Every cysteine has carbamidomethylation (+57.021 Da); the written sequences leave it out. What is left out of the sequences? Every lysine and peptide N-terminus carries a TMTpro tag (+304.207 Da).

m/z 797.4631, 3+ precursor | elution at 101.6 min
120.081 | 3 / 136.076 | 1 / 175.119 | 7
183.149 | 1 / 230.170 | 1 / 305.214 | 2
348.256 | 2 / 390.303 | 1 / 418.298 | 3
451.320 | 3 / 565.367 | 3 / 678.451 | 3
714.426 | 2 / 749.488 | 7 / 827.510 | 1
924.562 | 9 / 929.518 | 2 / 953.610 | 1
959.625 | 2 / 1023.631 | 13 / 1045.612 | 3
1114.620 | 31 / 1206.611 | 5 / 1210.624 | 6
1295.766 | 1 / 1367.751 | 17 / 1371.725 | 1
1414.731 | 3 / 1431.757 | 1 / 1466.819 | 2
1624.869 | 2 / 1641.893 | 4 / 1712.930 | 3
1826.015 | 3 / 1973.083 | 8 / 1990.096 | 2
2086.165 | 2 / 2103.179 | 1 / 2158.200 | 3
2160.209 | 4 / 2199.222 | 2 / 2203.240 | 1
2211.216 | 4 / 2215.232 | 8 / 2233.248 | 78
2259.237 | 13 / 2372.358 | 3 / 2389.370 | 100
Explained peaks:
175.119,y1
714.426,y6
827.510,y7
924.562,y8
1023.631,y9
1431.757,y13
1641.893,y15
1712.930,y16
1826.015,y17
1973.083,y18
418.298,b1
565.367,b2
678.451,b3
749.488,b4
959.625,b6
1367.751,b10
1466.819,b11
1990.096,b16
2103.179,b17
1414.731,y13-NH3
1624.869,y15-NH3
2086.165,b17-NH3
2199.222,b18-NH3
390.303,a1
120.081,Imm-F
305.214,whole tag
Proposed peptides:
1) LFLAPLPSSDVPLGQQLLR with a sodium ion in place of a proton (+21.982 Da) (unlocalised) | 90%
Observed mass: 2389.367 Da

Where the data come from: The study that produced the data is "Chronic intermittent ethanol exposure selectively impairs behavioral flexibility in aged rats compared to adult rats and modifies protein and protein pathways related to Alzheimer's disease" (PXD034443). Taxonomy: Rattus norvegicus. The sample: material: hippocampus; time: aged (70 weeks old at start); tmt mix: ethanol gavage and water gavage rats; fraction: 23. Protein cleavage by trypsin. Acquisition was done on Q Exactive HF.